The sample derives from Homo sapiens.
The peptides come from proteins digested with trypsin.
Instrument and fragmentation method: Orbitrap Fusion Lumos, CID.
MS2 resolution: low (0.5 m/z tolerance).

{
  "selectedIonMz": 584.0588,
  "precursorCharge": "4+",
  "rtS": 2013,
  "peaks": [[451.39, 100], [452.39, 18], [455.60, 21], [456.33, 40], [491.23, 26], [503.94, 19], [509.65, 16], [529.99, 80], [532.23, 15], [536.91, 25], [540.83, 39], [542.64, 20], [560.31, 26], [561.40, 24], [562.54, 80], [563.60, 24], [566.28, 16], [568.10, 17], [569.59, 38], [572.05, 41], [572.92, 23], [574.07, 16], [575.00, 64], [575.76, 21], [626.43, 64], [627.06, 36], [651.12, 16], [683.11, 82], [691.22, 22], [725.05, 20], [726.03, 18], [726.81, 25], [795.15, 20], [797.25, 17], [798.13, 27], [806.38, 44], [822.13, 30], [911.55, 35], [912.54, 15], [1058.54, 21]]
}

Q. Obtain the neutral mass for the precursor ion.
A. Subtract 1.00728 from the m/z and multiply the result by 4: 2332.206 Da.

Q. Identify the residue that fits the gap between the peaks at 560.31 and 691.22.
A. The gap comes to 130.91. The residue that fits is methionine (M), residue mass 131.04.

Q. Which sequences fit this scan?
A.
1. (+304.21)-DK(+304.21)EVGNLYDMFHTR - 0.99

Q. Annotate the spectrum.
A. 491.23 is b3²⁺; 540.83 is b4²⁺; 560.31 is y4; 569.59 is b5²⁺; 626.43 is b6²⁺; 683.11 is b7²⁺; 691.22 is y5; 806.38 is y6; 822.13 is b9²⁺

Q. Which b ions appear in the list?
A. b3, b4, b5, b6, b7 and b9.

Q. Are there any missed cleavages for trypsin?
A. The missed-cleavage count is 1, with no cut after K2.